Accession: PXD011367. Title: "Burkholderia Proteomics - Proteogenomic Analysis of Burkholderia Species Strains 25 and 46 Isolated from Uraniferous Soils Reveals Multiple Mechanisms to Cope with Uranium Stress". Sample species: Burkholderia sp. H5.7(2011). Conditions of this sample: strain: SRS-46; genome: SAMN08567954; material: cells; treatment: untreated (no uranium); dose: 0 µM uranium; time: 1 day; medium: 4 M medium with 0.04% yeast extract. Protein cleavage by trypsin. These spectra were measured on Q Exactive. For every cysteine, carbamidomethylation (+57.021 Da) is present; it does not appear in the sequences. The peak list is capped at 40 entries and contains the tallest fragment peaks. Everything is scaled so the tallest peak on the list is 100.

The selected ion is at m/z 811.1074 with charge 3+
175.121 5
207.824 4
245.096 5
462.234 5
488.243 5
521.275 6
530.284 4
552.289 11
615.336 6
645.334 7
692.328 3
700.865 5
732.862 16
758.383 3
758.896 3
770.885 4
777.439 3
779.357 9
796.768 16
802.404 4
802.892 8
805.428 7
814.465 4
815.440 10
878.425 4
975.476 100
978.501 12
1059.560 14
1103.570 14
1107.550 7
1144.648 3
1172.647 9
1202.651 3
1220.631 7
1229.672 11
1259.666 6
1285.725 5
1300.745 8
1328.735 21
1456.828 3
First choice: [Carbamyl]-KIRFPETSGIGVKPVSTEGTER - toss-up; or K[Carbamyl]IRFPETSGIGVKPVSTEGTER - long shot
The peaks do not settle the modification site.
Assignments (top candidate):
175.121 5 y1
207.824 4 unassigned
245.096 5 unassigned
462.234 5 y4
488.243 5 y9^2+
521.275 6 b9-H2O^2+
530.284 4 b9^2+
552.289 11 y10^2+
615.336 6 b11^2+
645.334 7 unassigned
692.328 3 y6
700.865 5 unassigned
732.862 16 unassigned
758.383 3 unassigned
758.896 3 y15^2+
770.885 4 unassigned
777.439 3 b14^2+
779.357 9 y7
796.768 16 unassigned
802.404 4 unassigned
802.892 8 unassigned
805.428 7 precursor-NH3^3+
814.465 4 b6
815.440 10 unassigned
878.425 4 y8
975.476 100 y9
978.501 12 unassigned
1059.560 14 b9
1103.570 14 y10
1107.550 7 unassigned
1144.648 3 a10
1172.647 9 b10
1202.651 3 y11
1220.631 7 unassigned
1229.672 11 b11
1259.666 6 y12
1285.725 5 unassigned
1300.745 8 a12
1328.735 21 b12
1456.828 3 b13